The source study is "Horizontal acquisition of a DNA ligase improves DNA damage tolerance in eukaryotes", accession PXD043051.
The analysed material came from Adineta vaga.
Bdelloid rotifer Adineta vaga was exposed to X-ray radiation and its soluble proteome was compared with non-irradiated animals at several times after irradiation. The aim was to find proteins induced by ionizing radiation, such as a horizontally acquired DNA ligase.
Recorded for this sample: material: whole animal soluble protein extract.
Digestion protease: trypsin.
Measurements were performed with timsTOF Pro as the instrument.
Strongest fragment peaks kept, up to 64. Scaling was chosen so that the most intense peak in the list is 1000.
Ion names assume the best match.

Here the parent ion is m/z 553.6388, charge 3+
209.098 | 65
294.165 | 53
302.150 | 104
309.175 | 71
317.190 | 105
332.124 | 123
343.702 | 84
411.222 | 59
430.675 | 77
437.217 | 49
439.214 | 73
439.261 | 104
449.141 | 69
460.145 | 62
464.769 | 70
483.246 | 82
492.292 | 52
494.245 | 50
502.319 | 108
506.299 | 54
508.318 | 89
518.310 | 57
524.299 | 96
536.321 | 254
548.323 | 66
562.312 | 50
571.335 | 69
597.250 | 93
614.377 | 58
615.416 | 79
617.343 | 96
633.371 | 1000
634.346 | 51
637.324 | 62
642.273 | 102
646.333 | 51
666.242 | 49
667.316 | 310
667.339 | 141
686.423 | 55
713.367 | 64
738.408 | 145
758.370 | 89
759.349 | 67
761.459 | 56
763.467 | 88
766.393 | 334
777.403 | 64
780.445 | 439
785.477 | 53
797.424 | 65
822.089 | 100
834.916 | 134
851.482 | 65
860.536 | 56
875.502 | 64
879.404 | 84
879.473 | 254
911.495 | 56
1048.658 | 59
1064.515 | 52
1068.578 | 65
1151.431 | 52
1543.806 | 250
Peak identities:
y4: 536.321
y5: 633.371
y5(2+): 317.190
y6: 780.445
b3: 302.150
b4: 439.214
b6: 667.316
b7: 766.393
b8: 879.473
b10(2+): 562.312
y4-18: 518.310
y7-18: 875.502
a8: 851.482
int AHID: 437.217
Best match: MVAHIDVLFPTLFR
Confidence: 0.99
Elemental formula: C79H123N19O18S
Calculated monoisotopic mass: 1657.9014 Da
Explained intensity: 45%
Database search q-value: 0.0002